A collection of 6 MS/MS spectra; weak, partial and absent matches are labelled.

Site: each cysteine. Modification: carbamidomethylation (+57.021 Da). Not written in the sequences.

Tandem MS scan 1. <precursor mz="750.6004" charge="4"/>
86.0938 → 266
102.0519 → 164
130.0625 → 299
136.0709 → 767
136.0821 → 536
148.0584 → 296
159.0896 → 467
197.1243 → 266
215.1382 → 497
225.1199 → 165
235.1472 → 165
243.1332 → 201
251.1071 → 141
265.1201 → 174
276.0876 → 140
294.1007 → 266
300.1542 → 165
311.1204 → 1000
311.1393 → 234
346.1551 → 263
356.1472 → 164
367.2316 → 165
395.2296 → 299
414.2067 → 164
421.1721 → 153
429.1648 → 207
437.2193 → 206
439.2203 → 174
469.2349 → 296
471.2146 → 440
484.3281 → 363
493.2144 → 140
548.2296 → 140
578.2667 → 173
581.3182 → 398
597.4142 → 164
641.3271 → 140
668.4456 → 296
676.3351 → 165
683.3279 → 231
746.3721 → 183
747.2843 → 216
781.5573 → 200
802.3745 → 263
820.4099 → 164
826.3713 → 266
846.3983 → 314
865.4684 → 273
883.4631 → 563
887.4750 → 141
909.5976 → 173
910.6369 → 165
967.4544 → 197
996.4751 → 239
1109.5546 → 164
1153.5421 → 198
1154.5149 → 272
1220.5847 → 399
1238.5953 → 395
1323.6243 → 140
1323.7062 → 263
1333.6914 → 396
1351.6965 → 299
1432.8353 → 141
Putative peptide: EIGLWFHPEELVDYTSCAQNWIYE
Reliability: 0.90
Labelled peaks:
86.0938 → 266 imm L/I
102.0519 → 164 ?
130.0625 → 299 ?
136.0709 → 767 ?
136.0821 → 536 ?
148.0584 → 296 y1
159.0896 → 467 imm W
197.1243 → 266 ?
215.1382 → 497 a2
225.1199 → 165 b2-H2O
235.1472 → 165 ?
243.1332 → 201 b2
251.1071 → 141 ?
265.1201 → 174 ?
276.0876 → 140 ?
294.1007 → 266 ?
300.1542 → 165 b3
311.1204 → 1000 y2
311.1393 → 234 ?
346.1551 → 263 ?
356.1472 → 164 ?
367.2316 → 165 ?
395.2296 → 299 b4-H2O
414.2067 → 164 ?
421.1721 → 153 ?
429.1648 → 207 ?
437.2193 → 206 ?
439.2203 → 174 ?
469.2349 → 296 ?
471.2146 → 440 internal WFH
484.3281 → 363 ?
493.2144 → 140 ?
548.2296 → 140 ?
578.2667 → 173 ?
581.3182 → 398 b5-H2O
597.4142 → 164 ?
641.3271 → 140 ?
668.4456 → 296 ?
676.3351 → 165 b11^2+
683.3279 → 231 ?
746.3721 → 183 ?
747.2843 → 216 ?
781.5573 → 200 ?
802.3745 → 263 ?
820.4099 → 164 ?
826.3713 → 266 ?
846.3983 → 314 ?
865.4684 → 273 ?
883.4631 → 563 b7
887.4750 → 141 ?
909.5976 → 173 ?
910.6369 → 165 ?
967.4544 → 197 ?
996.4751 → 239 ?
1109.5546 → 164 b9
1153.5421 → 198 ?
1154.5149 → 272 ?
1220.5847 → 399 b10-H2O
1238.5953 → 395 b10
1323.6243 → 140 ?
1323.7062 → 263 ?
1333.6914 → 396 ?
1351.6965 → 299 ?
1432.8353 → 141 ?

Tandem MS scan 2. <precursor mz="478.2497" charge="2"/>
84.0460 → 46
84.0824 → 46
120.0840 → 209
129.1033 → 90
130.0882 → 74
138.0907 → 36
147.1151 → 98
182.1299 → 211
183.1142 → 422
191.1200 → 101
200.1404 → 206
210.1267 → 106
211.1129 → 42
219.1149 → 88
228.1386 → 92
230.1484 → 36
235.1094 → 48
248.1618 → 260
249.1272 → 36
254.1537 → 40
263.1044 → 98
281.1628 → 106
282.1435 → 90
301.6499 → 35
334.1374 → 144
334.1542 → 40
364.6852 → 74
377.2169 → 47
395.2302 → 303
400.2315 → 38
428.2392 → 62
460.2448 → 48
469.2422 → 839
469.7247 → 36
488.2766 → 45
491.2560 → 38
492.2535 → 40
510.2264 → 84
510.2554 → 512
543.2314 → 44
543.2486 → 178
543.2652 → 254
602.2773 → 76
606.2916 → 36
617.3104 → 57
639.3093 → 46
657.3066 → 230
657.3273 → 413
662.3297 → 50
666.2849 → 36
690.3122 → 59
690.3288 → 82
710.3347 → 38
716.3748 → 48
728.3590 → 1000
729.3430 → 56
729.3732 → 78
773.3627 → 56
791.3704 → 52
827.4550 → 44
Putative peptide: QVAFDFTK
Reliability: 0.99
Labelled peaks:
84.0460 → 46 imm Q-NH3
84.0824 → 46 imm K-NH3
120.0840 → 209 ?
129.1033 → 90 y1-H2O
130.0882 → 74 y1-NH3
138.0907 → 36 ?
147.1151 → 98 y1
182.1299 → 211 ?
183.1142 → 422 ?
191.1200 → 101 internal AF-CO
200.1404 → 206 a2
210.1267 → 106 b2-H2O
211.1129 → 42 ?
219.1149 → 88 internal AF
228.1386 → 92 b2
230.1484 → 36 y2-H2O
235.1094 → 48 internal FD-CO
248.1618 → 260 y2
249.1272 → 36 ?
254.1537 → 40 ?
263.1044 → 98 internal FD
281.1628 → 106 b3-H2O
282.1435 → 90 b3-NH3
301.6499 → 35 ?
334.1374 → 144 ?
334.1542 → 40 ?
364.6852 → 74 y6^2+
377.2169 → 47 y3-H2O
395.2302 → 303 y3
400.2315 → 38 ?
428.2392 → 62 ?
460.2448 → 48 ?
469.2422 → 839 parent-H2O^2+
469.7247 → 36 ?
488.2766 → 45 ?
491.2560 → 38 ?
492.2535 → 40 y4-H2O
510.2264 → 84 ?
510.2554 → 512 y4
543.2314 → 44 ?
543.2486 → 178 b5-H2O
543.2652 → 254 ?
602.2773 → 76 ?
606.2916 → 36 ?
617.3104 → 57 ?
639.3093 → 46 y5-H2O
657.3066 → 230 ?
657.3273 → 413 y5
662.3297 → 50 ?
666.2849 → 36 ?
690.3122 → 59 ?
690.3288 → 82 b6-H2O
710.3347 → 38 ?
716.3748 → 48 ?
728.3590 → 1000 y6
729.3430 → 56 ?
729.3732 → 78 ?
773.3627 → 56 ?
791.3704 → 52 b7-H2O
827.4550 → 44 ?

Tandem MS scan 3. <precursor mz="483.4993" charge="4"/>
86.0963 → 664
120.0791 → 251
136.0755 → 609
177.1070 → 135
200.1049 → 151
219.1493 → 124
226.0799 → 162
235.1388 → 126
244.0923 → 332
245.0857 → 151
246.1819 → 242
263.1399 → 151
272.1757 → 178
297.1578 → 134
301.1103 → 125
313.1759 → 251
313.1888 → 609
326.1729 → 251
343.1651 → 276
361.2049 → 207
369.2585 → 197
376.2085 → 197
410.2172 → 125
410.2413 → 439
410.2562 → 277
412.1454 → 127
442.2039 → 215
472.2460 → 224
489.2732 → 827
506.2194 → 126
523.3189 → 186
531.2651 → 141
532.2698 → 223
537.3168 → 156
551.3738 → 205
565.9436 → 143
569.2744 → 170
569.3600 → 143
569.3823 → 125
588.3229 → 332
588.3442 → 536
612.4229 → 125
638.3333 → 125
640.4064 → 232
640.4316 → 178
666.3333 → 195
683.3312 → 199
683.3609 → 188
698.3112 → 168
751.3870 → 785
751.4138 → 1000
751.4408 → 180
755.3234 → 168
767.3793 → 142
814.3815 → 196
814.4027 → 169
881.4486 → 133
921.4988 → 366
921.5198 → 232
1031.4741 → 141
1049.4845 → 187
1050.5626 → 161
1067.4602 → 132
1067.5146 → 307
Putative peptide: QAIPLDENEGIYVQDVK
Reliability: 0.99
Labelled peaks:
86.0963 → 664 imm L/I
120.0791 → 251 ?
136.0755 → 609 imm Y
177.1070 → 135 ?
200.1049 → 151 b2
219.1493 → 124 ?
226.0799 → 162 ?
235.1388 → 126 ?
244.0923 → 332 internal EN
245.0857 → 151 ?
246.1819 → 242 y2
263.1399 → 151 internal YV
272.1757 → 178 ?
297.1578 → 134 ?
301.1103 → 125 ?
313.1759 → 251 ?
313.1888 → 609 b3
326.1729 → 251 internal PLD
343.1651 → 276 internal VQD
361.2049 → 207 y3
369.2585 → 197 ?
376.2085 → 197 y6^2+
410.2172 → 125 ?
410.2413 → 439 b4
410.2562 → 277 ?
412.1454 → 127 ?
442.2039 → 215 ?
472.2460 → 224 y4-NH3
489.2732 → 827 y4
506.2194 → 126 ?
523.3189 → 186 b5
531.2651 → 141 ?
532.2698 → 223 ?
537.3168 → 156 ?
551.3738 → 205 ?
565.9436 → 143 ?
569.2744 → 170 ?
569.3600 → 143 ?
569.3823 → 125 ?
588.3229 → 332 ?
588.3442 → 536 y5
612.4229 → 125 ?
638.3333 → 125 ?
640.4064 → 232 ?
640.4316 → 178 ?
666.3333 → 195 ?
683.3312 → 199 ?
683.3609 → 188 ?
698.3112 → 168 ?
751.3870 → 785 y6
751.4138 → 1000 ?
751.4408 → 180 ?
755.3234 → 168 ?
767.3793 → 142 b7
814.3815 → 196 ?
814.4027 → 169 ?
881.4486 → 133 b8
921.4988 → 366 y8
921.5198 → 232 ?
1031.4741 → 141 ?
1049.4845 → 187 b10-H2O
1050.5626 → 161 y9
1067.4602 → 132 ?
1067.5146 → 307 b10

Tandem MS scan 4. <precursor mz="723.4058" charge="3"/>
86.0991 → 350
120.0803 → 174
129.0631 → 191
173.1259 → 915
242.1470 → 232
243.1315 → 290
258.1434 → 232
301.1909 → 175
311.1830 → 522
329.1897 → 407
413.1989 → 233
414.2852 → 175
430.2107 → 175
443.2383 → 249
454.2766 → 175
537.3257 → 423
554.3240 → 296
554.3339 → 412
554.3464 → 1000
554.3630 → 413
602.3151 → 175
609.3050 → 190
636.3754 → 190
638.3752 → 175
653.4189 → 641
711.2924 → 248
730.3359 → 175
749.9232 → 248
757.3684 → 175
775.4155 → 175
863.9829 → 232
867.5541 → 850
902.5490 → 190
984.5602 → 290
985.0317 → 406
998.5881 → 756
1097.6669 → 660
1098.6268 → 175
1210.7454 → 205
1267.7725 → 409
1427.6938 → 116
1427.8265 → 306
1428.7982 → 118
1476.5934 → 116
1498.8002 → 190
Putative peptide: SIGALEVACGIVMTLVPGRPK
Reliability: 0.99
Labelled peaks:
86.0991 → 350 imm L/I
120.0803 → 174 ?
129.0631 → 191 ?
173.1259 → 915 ?
242.1470 → 232 ?
243.1315 → 290 ?
258.1434 → 232 b3
301.1909 → 175 a4
311.1830 → 522 ?
329.1897 → 407 b4
413.1989 → 233 ?
414.2852 → 175 ?
430.2107 → 175 ?
443.2383 → 249 ?
454.2766 → 175 ?
537.3257 → 423 y5-NH3
554.3240 → 296 ?
554.3339 → 412 ?
554.3464 → 1000 y5
554.3630 → 413 ?
602.3151 → 175 ?
609.3050 → 190 ?
636.3754 → 190 ?
638.3752 → 175 ?
653.4189 → 641 y6
711.2924 → 248 ?
730.3359 → 175 ?
749.9232 → 248 y14^2+
757.3684 → 175 ?
775.4155 → 175 ?
863.9829 → 232 y16^2+
867.5541 → 850 y8
902.5490 → 190 ?
984.5602 → 290 y19^2+
985.0317 → 406 ?
998.5881 → 756 y9
1097.6669 → 660 y10
1098.6268 → 175 ?
1210.7454 → 205 y11
1267.7725 → 409 y12
1427.6938 → 116 ?
1427.8265 → 306 y13
1428.7982 → 118 ?
1476.5934 → 116 ?
1498.8002 → 190 ?

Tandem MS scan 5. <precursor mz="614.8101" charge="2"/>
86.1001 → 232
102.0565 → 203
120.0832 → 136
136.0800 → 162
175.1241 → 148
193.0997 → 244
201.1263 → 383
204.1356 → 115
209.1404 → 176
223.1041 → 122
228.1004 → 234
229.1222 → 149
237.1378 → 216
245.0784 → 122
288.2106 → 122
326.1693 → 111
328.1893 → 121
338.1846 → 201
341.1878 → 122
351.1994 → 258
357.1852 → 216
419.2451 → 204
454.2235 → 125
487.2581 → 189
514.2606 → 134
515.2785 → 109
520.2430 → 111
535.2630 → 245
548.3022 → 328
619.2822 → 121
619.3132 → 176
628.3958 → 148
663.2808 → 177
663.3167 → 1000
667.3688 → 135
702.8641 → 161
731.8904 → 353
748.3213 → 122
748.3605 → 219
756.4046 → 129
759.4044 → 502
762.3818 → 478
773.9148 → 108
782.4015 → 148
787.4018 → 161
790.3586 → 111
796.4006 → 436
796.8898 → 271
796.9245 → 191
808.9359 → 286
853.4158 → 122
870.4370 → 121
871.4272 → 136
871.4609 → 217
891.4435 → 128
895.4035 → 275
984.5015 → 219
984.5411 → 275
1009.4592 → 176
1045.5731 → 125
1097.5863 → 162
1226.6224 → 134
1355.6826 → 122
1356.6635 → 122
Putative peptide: MLDFRVEYR
Reliability: 0.60
Close rivals: MLLELSEEHK [0.05]
Another sequence also explains some of the peaks.
Labelled peaks for the first candidate:
86.1001 → 232 ?
102.0565 → 203 imm E
120.0832 → 136 imm F
136.0800 → 162 ?
175.1241 → 148 ?
193.0997 → 244 ?
201.1263 → 383 ?
204.1356 → 115 ?
209.1404 → 176 ?
223.1041 → 122 ?
228.1004 → 234 ?
229.1222 → 149 ?
237.1378 → 216 ?
245.0784 → 122 ?
288.2106 → 122 ?
326.1693 → 111 ?
328.1893 → 121 ?
338.1846 → 201 y2
341.1878 → 122 ?
351.1994 → 258 ?
357.1852 → 216 ?
419.2451 → 204 ?
454.2235 → 125 ?
487.2581 → 189 ?
514.2606 → 134 ?
515.2785 → 109 ?
520.2430 → 111 ?
535.2630 → 245 ?
548.3022 → 328 ?
619.2822 → 121 ?
619.3132 → 176 ?
628.3958 → 148 ?
663.2808 → 177 ?
663.3167 → 1000 b5
667.3688 → 135 ?
702.8641 → 161 ?
731.8904 → 353 ?
748.3213 → 122 ?
748.3605 → 219 ?
756.4046 → 129 ?
759.4044 → 502 ?
762.3818 → 478 b6
773.9148 → 108 ?
782.4015 → 148 ?
787.4018 → 161 ?
790.3586 → 111 ?
796.4006 → 436 ?
796.8898 → 271 ?
796.9245 → 191 ?
808.9359 → 286 ?
853.4158 → 122 ?
870.4370 → 121 ?
871.4272 → 136 ?
871.4609 → 217 ?
891.4435 → 128 b7
895.4035 → 275 ?
984.5015 → 219 y7
984.5411 → 275 ?
1009.4592 → 176 ?
1045.5731 → 125 ?
1097.5863 → 162 y8
1226.6224 → 134 ?
1355.6826 → 122 ?
1356.6635 → 122 ?

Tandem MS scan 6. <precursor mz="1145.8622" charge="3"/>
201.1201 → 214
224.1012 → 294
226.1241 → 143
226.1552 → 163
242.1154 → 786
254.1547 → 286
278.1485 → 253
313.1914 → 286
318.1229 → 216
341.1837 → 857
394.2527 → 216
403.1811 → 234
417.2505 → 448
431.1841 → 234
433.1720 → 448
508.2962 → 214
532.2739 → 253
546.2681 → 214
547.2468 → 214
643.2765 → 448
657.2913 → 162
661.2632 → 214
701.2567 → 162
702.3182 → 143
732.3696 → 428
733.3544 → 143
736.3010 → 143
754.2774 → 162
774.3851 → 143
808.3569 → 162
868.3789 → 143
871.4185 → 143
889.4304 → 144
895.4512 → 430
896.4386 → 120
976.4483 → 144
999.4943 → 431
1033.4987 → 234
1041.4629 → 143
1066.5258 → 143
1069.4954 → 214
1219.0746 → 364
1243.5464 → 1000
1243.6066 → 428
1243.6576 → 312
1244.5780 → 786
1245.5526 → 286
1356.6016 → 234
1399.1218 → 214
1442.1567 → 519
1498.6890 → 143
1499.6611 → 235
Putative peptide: SPGVVISDDEPGYDLDLFCIPNHYAEDLER
Reliability: 0.60
Labelled peaks:
201.1201 → 214 ?
224.1012 → 294 b3-H2O
226.1241 → 143 ?
226.1552 → 163 ?
242.1154 → 786 b3
254.1547 → 286 ?
278.1485 → 253 ?
313.1914 → 286 a4
318.1229 → 216 ?
341.1837 → 857 b4
394.2527 → 216 ?
403.1811 → 234 ?
417.2505 → 448 y3
431.1841 → 234 internal ISDD
433.1720 → 448 internal PGYD
508.2962 → 214 ?
532.2739 → 253 y4
546.2681 → 214 ?
547.2468 → 214 ?
643.2765 → 448 ?
657.2913 → 162 ?
661.2632 → 214 ?
701.2567 → 162 ?
702.3182 → 143 ?
732.3696 → 428 y6
733.3544 → 143 ?
736.3010 → 143 ?
754.2774 → 162 ?
774.3851 → 143 ?
808.3569 → 162 ?
868.3789 → 143 ?
871.4185 → 143 ?
889.4304 → 144 ?
895.4512 → 430 ?
896.4386 → 120 ?
976.4483 → 144 ?
999.4943 → 431 ?
1033.4987 → 234 ?
1041.4629 → 143 ?
1066.5258 → 143 ?
1069.4954 → 214 ?
1219.0746 → 364 y20^2+
1243.5464 → 1000 ?
1243.6066 → 428 ?
1243.6576 → 312 ?
1244.5780 → 786 ?
1245.5526 → 286 ?
1356.6016 → 234 ?
1399.1218 → 214 ?
1442.1567 → 519 y24^2+
1498.6890 → 143 y25^2+
1499.6611 → 235 y12-NH3

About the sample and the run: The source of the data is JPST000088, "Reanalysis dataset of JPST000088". The material is from Homo sapiens. Raw data were re-searched with three search engines and a combined score under target-decoy FDR control. Runs are repeated analyses of the same fibroblast line, with no experimental groups. Digest: trypsin. Instrument for these spectra: TripleTOF 5600.